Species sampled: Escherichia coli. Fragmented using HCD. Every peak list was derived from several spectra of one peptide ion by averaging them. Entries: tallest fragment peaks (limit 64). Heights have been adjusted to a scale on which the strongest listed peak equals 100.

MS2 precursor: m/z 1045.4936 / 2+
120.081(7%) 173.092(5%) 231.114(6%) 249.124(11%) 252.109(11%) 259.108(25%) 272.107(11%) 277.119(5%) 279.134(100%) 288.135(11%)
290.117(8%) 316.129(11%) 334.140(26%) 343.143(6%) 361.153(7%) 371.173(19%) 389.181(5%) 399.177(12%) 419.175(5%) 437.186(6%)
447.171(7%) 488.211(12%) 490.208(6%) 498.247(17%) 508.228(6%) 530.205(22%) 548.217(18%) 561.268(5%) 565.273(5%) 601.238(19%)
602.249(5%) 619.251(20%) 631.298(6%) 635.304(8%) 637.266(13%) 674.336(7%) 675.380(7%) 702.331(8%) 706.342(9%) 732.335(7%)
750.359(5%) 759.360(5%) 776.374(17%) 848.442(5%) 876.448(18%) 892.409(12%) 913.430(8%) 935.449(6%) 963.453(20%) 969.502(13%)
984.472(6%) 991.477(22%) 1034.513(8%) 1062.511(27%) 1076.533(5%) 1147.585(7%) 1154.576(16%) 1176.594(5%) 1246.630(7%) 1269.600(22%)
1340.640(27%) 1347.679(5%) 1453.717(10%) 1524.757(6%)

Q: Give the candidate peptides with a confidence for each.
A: EFGMTAIAN[Deamidated]GIAHHGGFVPY
Estimated confidence: secure
Other candidates: none

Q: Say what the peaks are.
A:
- y2, 279.13
- y7, 776.37
- y8, 913.43
- y9, 984.47
- y11, 1154.58
- y12, 1269.60
- y12++, 635.30
- y13, 1340.64
- y14, 1453.72
- y15, 1524.76
- b2, 277.12
- b3, 334.14
- b6, 637.27
- b2-H2O, 259.11
- b3-H2O, 316.13
- b4-H2O, 447.17
- b5-H2O, 548.22
- b6-H2O, 619.25
- b7-H2O, 732.34
- a2, 249.12
- internal TA, 173.09
- internal HGG, 252.11
- internal GMT-H2O, 272.11
- internal GMT, 290.12
- internal GMTA, 361.15
- internal HGGF, 399.18
- internal FGMT, 437.19
- imm F, 120.08